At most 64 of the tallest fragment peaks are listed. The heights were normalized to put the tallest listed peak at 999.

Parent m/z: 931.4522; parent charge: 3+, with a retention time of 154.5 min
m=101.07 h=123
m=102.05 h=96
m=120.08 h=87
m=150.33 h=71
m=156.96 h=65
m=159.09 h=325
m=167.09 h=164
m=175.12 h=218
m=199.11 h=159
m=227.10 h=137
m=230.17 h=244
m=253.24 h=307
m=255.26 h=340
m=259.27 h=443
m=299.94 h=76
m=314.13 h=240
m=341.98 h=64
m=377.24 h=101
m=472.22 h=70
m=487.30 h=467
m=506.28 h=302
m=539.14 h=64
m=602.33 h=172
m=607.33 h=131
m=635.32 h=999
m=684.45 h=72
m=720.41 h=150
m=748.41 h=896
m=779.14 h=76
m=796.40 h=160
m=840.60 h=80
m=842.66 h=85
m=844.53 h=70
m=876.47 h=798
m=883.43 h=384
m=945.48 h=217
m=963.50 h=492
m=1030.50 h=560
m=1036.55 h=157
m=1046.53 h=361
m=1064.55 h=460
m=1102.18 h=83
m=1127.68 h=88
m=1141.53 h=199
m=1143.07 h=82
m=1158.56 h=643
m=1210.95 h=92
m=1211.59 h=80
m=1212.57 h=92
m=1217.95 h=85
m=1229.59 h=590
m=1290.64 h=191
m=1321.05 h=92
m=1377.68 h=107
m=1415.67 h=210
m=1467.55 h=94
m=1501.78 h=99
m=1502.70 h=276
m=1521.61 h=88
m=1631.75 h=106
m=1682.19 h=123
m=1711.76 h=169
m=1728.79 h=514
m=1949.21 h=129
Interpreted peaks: 175.12 y(1)+, 487.30 y(4)+, 602.33 y(5)+, 796.40 y(6)+, 883.43 y(7)+, 1030.50 y(8)+, 1158.56 y(9)+, 1229.59 y(10)+, 1415.67 y(11)+, 1502.70 y(12)+, 1631.75 y(13)+, 377.24 b(1)+, 506.28 b(2)+, 635.32 b(3)+, 748.41 b(4)+, 876.47 b(5)+, 963.50 b(6)+, 1064.55 b(7)+, 1290.64 b(9)+, 1377.68 b(10)+, 1141.53 y(9)-NH3+, 1211.59 y(10)-H2O+, 1212.57 y(10)-NH3+, 945.48 b(6)-H2O+, 1046.53 b(7)-H2O+, 607.33 a(3)+, 720.41 a(4)+, 1036.55 a(7)+, 199.11 internal-TP, 227.10 internal-PE, 314.13 internal-PES, 101.07 Q immonium, 102.05 E immonium, 120.08 F immonium, 159.09 W immonium, 230.17 tag ion
Peptide call: (+229.16)-FEEIQSTPESWAQFSH(+57.02)DNVVR [0.90]
Formula: C121[13C]4H183N32[15N]O40
Calculated monoisotopic mass: 2791.3405 Da
Mass error: -2.0 ppm
Bond coverage: 18 of 20
Measured neutral mass: 2791.335 Da
Order taken from the database: N18-V20

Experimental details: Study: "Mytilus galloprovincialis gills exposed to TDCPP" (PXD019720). The origin of the sample is Mytilus galloprovincialis. Gill proteins extracted in urea/thiourea/CHAPS, pooled (4 gills), acetone-precipitated, reduced, alkylated, trypsin-digested, TMT6plex-labelled, high-pH reversed-phase fractionated (8 fractions); nanoLC-MS/MS on an LTQ Orbitrap Elite. Experimental condition: run type: fraction series; material: gills; mixed conditions: control, solvent control (acetone) and TDCPP 10 µg/L at 7 and 28 days; extract: high pH reversed-phase peptide fraction; fraction: fraction 4. Digestion: trypsin. The spectra were recorded on LTQ Orbitrap Elite.